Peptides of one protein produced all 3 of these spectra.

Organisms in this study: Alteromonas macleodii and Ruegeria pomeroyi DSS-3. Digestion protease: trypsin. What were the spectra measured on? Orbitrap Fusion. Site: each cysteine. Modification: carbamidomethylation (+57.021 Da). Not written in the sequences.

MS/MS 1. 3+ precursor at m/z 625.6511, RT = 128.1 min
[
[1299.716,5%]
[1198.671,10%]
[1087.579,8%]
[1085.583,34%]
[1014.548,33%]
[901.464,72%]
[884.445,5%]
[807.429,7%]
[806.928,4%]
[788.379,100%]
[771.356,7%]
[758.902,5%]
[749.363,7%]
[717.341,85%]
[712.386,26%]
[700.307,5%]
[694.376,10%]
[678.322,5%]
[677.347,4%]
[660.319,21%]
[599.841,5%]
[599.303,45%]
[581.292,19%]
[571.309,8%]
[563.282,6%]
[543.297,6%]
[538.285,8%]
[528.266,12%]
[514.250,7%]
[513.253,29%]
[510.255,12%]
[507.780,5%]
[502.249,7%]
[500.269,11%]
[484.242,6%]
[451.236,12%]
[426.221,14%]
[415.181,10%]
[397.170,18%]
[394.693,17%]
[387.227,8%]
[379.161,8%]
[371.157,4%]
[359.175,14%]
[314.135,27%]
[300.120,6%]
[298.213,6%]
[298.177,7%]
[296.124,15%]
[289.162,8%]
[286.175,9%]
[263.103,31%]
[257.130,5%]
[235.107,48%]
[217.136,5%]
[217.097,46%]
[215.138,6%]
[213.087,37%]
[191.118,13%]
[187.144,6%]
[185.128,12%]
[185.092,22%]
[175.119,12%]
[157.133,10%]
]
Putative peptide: FDPDTTLAILAGFSHNR
Probability correct: 99%
Annotation: 788.379 = y7; 717.341 = y6; 901.464 = y8; 235.107 = a2; 599.303 = int(PDTTLA); 213.087 = int(DP); 1085.583 = y10; 1014.548 = y9; 263.103 = b2; 513.253 = y4; 314.135 = int(PDT); 185.092 = int(DP-CO); 660.319 = y5; 394.693 = y7(2+); 296.124 = int(PDT-H2O); 426.221 = y3; 359.175 = y6(2+); 175.119 = y1; 451.236 = y8(2+); 185.128 = int(LA); 528.266 = int(PDTTL); 157.133 = int(LA-CO); 415.181 = int(PDTT); 1198.671 = y11; 286.175 = int(TLA); 538.285 = y15(3+); 289.162 = y2; 387.227 = int(TTLA); 771.356 = y7-NH3; 807.429 = y15(2+) M+1; 543.297 = y10(2+); 187.144 = int(TL-CO); 298.213 = int(LAI); 215.138 = int(TL); 1299.716 = y12; 507.780 = y9(2+); 884.445 = y8-NH3; 257.130 = y4(2+); 599.841 = y11(2+); 806.928 = y15(2+)

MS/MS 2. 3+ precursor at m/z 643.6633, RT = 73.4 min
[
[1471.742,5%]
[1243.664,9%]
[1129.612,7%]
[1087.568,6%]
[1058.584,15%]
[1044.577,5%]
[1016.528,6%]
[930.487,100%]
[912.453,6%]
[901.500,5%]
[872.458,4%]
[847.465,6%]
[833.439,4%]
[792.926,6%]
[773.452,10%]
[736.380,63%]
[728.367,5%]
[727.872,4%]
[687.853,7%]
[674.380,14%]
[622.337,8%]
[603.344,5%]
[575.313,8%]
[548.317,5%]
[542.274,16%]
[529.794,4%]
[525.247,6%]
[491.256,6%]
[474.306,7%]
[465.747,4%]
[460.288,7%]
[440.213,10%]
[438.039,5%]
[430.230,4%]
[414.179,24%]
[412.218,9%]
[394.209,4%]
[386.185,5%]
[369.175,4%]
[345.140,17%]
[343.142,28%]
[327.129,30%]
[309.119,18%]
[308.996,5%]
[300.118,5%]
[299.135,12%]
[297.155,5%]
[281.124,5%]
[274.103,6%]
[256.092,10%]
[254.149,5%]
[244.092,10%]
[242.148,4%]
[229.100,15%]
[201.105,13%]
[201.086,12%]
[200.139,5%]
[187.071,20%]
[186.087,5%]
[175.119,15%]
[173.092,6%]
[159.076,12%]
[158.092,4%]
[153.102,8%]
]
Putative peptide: ADGTIPMNAKPTEEISVR
Probability correct: 99%
Annotation: 930.487 = y8; 736.380 = y13(2+); 327.129 = b4-H2O; 343.142 = int(PMN); 414.179 = int(PMNA); 187.071 = b2; 345.140 = b4; 542.274 = int(PMNAK); 229.100 = int(PM); 175.119 = y1; 1058.584 = y9; 201.105 = int(PM-CO); 159.076 = a2; 440.213 = b5-H2O; 244.092 = b3; 256.092 = int(DGT-H2O); 1243.664 = y11; 622.337 = y11(2+); 1129.612 = y10; 687.853 = y12(2+); 474.306 = y4; 792.926 = y14(2+); 274.103 = int(DGT); 1471.742 = y13; 186.087 = int(NA); 200.139 = int(AK); 603.344 = y5; 728.367 = y13-NH3(2+) M+1; 727.872 = y13-NH3(2+); 465.747 = y8(2+); 529.794 = y9(2+); 158.092 = y1-NH3; 833.439 = y7

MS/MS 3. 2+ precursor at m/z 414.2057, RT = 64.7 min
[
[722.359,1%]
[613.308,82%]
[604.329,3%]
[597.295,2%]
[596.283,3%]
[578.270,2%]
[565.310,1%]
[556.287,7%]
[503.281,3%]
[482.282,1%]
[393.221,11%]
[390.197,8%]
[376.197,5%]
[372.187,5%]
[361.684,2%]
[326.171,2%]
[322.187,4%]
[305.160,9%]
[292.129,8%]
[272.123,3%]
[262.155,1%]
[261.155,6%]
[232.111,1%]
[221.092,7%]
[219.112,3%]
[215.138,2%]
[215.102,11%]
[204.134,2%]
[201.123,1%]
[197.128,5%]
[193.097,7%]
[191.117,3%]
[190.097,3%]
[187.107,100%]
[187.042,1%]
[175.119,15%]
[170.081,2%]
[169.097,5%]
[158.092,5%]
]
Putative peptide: DVGYAFR
Probability correct: 99%
Annotation: 187.107 = a2; 613.308 = y5; 175.119 = y1; 393.221 = y3; 215.102 = b2; 305.160 = y2-NH3; 292.129 = int(GYA); 556.287 = y4; 193.097 = int(GY-CO); 221.092 = int(GY); 376.197 = y3-NH3; 158.092 = y1-NH3; 322.187 = y2; 596.283 = y5-NH3; 191.117 = int(AF-CO); 219.112 = int(AF); 272.123 = b3

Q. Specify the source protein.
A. Cobaltochelatase subunit CobS (SPO2853, Q5LPJ5, Ruegeria pomeroyi).

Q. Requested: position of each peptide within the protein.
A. ADGTIPMNAKPTEEISVR (2-19), FDPDTTLAILAGFSHNR (49-65), DVGYAFR (285-291).

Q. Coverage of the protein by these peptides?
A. The covered part amounts to 42 of 328 residues (13%).